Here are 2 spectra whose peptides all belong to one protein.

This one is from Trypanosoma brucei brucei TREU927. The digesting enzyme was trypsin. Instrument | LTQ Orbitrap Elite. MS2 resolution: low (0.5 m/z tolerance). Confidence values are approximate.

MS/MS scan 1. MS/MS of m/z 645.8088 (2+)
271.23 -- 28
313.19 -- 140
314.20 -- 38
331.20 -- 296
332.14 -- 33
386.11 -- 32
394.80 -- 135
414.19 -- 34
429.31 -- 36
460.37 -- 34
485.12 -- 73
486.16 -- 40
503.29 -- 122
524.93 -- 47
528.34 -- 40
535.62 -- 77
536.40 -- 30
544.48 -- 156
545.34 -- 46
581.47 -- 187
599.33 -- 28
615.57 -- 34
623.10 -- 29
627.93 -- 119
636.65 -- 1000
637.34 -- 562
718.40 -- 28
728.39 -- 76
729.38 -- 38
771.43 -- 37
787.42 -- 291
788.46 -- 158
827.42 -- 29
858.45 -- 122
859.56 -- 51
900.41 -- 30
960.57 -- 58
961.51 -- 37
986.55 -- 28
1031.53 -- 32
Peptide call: ELMENEVDRR (99%)
Marked peaks: y2 at 331.20, y4 at 545.34, y6 at 788.46, y6^2 at 394.80, y8^2 at 524.93, y9^2 at 581.47, b4 at 503.29, b8 at 960.57, y2-18 at 313.19, y3-17 at 429.31, y4-17 at 528.34, y6-17 at 771.43, y7-17 at 900.41, y8-17 at 1031.53, b5-18 at 599.33, b6-18 at 728.39, b7-18 at 827.42, a6 at 718.40, p-18^2 at 636.65, b8 isotope at 961.51

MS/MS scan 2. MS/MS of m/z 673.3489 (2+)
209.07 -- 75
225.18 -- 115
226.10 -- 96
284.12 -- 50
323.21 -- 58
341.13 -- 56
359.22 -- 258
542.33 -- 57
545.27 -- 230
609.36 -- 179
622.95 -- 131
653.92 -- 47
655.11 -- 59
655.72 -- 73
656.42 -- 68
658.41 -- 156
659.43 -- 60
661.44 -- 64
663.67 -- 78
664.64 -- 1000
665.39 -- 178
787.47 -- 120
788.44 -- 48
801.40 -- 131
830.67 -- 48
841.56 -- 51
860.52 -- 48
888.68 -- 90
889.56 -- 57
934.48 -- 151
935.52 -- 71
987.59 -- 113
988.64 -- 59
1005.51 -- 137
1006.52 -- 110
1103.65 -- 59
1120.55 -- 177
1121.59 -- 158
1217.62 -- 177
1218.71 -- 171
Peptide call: KPDAFELWPSR (99%)
Marked peaks: y3 at 359.22, y4 at 545.27, y5 at 658.41, y6 at 787.47, y7 at 934.48, y8 at 1005.51, y9 at 1120.55, y10 at 1217.62, y10^2 at 609.36, b7 at 801.40, b8 at 987.59, y9-17 at 1103.65, b2-17 at 209.07, b3-18 at 323.21, b5-17 at 542.33, p-18^2 at 664.64, y5 isotope at 659.43, y6 isotope at 788.44, y7 isotope at 935.52, b8 isotope at 988.64, y8 isotope at 1006.52, y9 isotope at 1121.59, y10 isotope at 1218.71

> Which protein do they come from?
Uncharacterized protein (Tb07.28B13.550, Q57WG6).

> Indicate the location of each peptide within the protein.
ELMENEVDRR (128-137), KPDAFELWPSR (298-308).

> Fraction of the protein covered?
21/482 residues (4%).